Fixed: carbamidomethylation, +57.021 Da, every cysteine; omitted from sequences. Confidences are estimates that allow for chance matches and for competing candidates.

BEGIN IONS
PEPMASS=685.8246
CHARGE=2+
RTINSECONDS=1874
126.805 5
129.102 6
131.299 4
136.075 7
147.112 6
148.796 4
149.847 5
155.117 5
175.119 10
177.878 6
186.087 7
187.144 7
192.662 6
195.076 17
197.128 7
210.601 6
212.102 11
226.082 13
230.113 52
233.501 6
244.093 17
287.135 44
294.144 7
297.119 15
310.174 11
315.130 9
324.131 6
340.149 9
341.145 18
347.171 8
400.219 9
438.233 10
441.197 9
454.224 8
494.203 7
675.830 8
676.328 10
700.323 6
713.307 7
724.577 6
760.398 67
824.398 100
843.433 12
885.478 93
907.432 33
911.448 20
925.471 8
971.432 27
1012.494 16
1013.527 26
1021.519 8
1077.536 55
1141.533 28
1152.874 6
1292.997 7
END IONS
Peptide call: TQGLM[Oxidation]PYM[Oxidation]IER
Confidence in the match: near certain
Close rivals: none found
Formula: C58H95N15O19S2
Explained intensity: 48%
From protein: Acyl carrier protein phosphodiesterase (Fjoh_4505, A5FBB0)
Residues: 119-129
Protein's organism: Flavobacterium johnsoniae
Neutral mass: 1369.635 Da
Peaks accounted for: imm. Y 136.075; y1 175.119; b2-H2O 212.102; b2 230.113; b3 287.135; b4 400.219; y6-CH4SO 760.398; y6 824.398; y7-CH4SO 907.432; y7 971.432; y9-CH4SO 1077.536; y9 1141.533

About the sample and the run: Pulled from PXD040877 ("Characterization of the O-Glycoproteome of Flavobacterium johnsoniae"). The sample originates from Flavobacterium johnsoniae UW101. Sample conditions: strain: UW101; extract: SDS-PAGE gel bands, trypsin digest. Proteolysis was carried out with trypsin. MS/MS acquired on Orbitrap Fusion Lumos.